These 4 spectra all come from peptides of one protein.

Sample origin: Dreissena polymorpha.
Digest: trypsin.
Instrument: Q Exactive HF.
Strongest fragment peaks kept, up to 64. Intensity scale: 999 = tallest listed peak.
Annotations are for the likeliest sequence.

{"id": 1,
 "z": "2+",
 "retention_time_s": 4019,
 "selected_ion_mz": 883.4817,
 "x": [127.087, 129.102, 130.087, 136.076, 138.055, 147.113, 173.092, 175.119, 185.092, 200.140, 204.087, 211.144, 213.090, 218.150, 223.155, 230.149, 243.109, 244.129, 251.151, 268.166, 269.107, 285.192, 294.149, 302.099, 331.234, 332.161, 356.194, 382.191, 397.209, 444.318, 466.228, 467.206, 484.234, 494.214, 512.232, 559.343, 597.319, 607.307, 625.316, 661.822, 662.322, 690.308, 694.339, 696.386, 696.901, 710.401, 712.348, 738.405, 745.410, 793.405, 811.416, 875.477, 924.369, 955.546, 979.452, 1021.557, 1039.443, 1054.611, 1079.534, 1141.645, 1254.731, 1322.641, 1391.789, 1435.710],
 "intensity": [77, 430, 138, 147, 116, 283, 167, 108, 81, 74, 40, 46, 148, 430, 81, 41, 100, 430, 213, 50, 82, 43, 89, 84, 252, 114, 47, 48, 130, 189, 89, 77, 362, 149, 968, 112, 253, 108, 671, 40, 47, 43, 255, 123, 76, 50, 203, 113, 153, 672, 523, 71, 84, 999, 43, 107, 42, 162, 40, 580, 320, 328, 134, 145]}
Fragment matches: {"955.546": "y9", "512.232": "b5", "793.405": "b8-H2O", "625.316": "b6", "1141.645": "y11", "811.416": "b8", "218.150": "y2", "129.102": "y1-H2O", "244.129": "b3", "484.234": "a5", "1322.641": "b13", "1254.731": "y12", "147.113": "y1", "694.339": "b7-H2O", "597.319": "a6", "331.234": "y3", "251.151": "int(HL)", "712.348": "b7", "444.318": "y4", "173.092": "b2", "1054.611": "y10", "745.410": "y7", "494.214": "b5-H2O", "1435.710": "b14", "130.087": "y1-NH3", "1391.789": "y13", "397.209": "b8-H2O 2+", "559.343": "y5", "607.307": "b6-H2O", "1021.557": "b10", "302.099": "int(GED)", "269.107": "int(MH)", "223.155": "int(HL-CO)", "200.140": "y2-H2O", "268.166": "int(PLG)", "382.191": "int(MHL)", "662.322": "b13 2+ 13C", "211.144": "int(PL)", "661.822": "b13 2+"}
Peptide: TAAMHLSVPLGEDIIAK
Match probability: 99%

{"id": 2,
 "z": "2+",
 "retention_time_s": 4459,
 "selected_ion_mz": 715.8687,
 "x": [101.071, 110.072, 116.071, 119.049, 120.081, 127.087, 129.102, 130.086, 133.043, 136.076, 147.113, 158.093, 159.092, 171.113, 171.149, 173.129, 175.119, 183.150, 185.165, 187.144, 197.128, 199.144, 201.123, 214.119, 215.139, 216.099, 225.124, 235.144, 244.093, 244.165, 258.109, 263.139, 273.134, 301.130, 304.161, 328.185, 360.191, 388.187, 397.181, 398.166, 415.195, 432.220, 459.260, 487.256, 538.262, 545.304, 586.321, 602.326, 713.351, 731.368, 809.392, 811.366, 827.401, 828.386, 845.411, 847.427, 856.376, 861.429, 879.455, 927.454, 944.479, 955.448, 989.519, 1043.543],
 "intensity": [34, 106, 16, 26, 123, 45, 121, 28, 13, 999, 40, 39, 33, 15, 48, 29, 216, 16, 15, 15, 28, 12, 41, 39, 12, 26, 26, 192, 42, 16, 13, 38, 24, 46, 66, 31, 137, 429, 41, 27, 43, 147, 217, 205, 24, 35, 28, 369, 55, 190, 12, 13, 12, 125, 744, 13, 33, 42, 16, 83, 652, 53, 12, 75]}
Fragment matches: {"136.076": "immonium Y", "845.411": "y7", "944.479": "y8", "388.187": "b3", "602.326": "y5", "459.260": "a4", "175.119": "y1", "487.256": "b4", "235.144": "int(YV-CO)", "731.368": "y6", "432.220": "y3", "360.191": "a3", "828.386": "y7-NH3", "927.454": "y8-NH3", "1043.543": "y9", "304.161": "y2", "713.351": "y6-H2O", "171.149": "int(VV-CO)", "415.195": "y3-NH3", "244.093": "int(NE)", "214.119": "int(VN)", "158.093": "y1-NH3", "263.139": "int(YV)", "545.304": "y4", "101.071": "immonium Q", "197.128": "a2", "586.321": "b5", "216.099": "int(NE-CO)", "225.124": "b2", "171.113": "int(GI)", "258.109": "int(QE)", "827.401": "y7-H2O", "199.144": "int(VV)"}
Peptide: [-17.0265]-QLYVVNEGIQER
Match probability: 99%

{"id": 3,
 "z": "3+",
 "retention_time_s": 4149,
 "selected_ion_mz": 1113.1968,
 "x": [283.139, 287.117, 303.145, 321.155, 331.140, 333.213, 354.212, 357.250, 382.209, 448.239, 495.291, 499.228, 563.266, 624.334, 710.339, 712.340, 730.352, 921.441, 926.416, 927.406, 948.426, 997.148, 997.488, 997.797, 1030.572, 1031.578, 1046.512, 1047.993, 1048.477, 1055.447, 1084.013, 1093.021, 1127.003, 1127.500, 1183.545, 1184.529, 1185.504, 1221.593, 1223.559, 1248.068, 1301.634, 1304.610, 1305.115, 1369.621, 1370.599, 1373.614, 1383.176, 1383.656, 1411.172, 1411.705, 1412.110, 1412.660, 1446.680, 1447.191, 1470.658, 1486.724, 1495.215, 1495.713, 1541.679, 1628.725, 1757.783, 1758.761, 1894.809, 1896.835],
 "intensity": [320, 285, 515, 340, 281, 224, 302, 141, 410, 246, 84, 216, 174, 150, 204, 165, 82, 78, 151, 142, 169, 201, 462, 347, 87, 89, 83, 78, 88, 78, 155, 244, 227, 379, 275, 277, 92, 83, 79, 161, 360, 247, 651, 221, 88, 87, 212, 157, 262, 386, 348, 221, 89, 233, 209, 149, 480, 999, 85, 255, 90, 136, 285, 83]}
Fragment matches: {"1495.713": "y29 2+ 13C", "1305.115": "y24 2+ 13C", "1495.215": "y29 2+", "382.209": "int(PAGGV)", "1127.500": "y21 2+ 13C", "283.139": "int(PAGG)", "1894.809": "y17", "331.140": "b4-H2O", "1183.545": "y22 2+", "1411.172": "y27 2+", "1628.725": "y15", "1304.610": "y24 2+", "448.239": "y4", "1447.191": "y28 2+ 13C", "1127.003": "y21 2+", "333.213": "y3", "1369.621": "y12", "499.228": "b6-H2O", "1470.658": "y13", "710.339": "y6", "563.266": "y5", "712.340": "b9-H2O", "1248.068": "y23 2+", "926.416": "y8", "1486.724": "y29-NH3 2+", "1757.783": "y16", "1446.680": "y28 2+", "1541.679": "y14", "495.291": "int(PAGGVL)", "730.352": "b9", "1055.447": "y9", "1047.993": "y19 2+"}
Peptide: GGSFPAGGVLELSATVHESATGKEESEFDDSVK
Match probability: 99%

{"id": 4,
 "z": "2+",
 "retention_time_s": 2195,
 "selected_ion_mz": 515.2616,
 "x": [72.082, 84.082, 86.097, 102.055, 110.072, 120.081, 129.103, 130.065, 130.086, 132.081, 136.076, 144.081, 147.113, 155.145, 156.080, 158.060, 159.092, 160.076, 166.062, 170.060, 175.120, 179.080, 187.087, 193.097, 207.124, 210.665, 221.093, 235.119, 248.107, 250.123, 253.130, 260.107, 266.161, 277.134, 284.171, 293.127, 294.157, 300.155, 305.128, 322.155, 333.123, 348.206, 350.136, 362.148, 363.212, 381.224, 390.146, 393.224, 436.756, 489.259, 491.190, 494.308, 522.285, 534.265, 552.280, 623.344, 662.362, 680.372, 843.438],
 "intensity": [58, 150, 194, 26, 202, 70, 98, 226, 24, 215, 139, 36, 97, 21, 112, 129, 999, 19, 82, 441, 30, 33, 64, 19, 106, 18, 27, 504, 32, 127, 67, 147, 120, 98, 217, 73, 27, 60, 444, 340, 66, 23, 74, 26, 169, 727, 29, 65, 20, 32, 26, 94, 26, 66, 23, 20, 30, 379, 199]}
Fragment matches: {"159.092": "immonium W", "381.224": "y3", "235.119": "int(PH)", "680.372": "y6", "322.155": "a2", "284.171": "y2", "110.072": "immonium H", "843.438": "y7", "86.097": "immonium L/I", "363.212": "y3-H2O", "84.082": "immonium K-NH3", "136.076": "immonium Y", "266.161": "y2-H2O", "207.124": "int(PH-CO)", "129.103": "y1-H2O", "147.113": "y1", "494.308": "y4", "350.136": "int(YGE)", "300.155": "int(GEL)", "662.362": "y6-H2O", "221.093": "int(YG)", "102.055": "immonium E", "130.086": "y1-NH3", "348.206": "int(LPH)", "193.097": "int(YG-CO)"}
Peptide: WYGELPHK
Match probability: 99%

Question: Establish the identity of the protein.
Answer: NTR domain-containing protein (DPMN_172131, A0A9D4E2J1).